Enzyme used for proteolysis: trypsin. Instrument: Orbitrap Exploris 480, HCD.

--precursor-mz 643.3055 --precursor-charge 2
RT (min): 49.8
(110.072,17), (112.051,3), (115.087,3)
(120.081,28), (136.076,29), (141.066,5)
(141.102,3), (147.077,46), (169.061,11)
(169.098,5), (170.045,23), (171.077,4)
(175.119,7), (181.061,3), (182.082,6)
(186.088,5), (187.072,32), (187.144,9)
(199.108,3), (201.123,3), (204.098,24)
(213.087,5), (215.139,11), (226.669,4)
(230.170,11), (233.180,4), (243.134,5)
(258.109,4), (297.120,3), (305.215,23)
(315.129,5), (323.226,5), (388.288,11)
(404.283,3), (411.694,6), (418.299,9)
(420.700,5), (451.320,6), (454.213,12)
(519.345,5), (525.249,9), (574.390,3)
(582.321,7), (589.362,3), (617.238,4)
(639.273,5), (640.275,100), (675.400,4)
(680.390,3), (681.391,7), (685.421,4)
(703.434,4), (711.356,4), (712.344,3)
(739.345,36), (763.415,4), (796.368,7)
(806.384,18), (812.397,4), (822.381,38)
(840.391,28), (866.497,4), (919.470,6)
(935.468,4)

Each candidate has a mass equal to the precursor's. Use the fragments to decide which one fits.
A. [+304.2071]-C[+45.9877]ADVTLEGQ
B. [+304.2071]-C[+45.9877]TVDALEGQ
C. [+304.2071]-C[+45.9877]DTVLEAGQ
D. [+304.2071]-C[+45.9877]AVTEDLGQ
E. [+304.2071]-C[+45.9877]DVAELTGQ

[+304.2071]-C[+45.9877]ADVTLEGQ, option A. Looking at matched b and y ions, we get 7 for A, 4 for B, 3 for C, 4 for D and 4 for E.

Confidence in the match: near certain
Fragment assignments: 147.077 [y1], 186.088 [y2-18], 187.072 [y2-17], 187.144 [internal TL-28], 201.123 [internal VT], 204.098 [y2], 215.139 [internal TL], 243.134 [internal LE], 305.215 [tag ion], 315.129 [y3-18], 454.213 [b1], 525.249 [b2], 640.275 [b3], 739.345 [b4], 812.397 [a5], 822.381 [b5-18], 840.391 [b5], 935.468 [b6-18]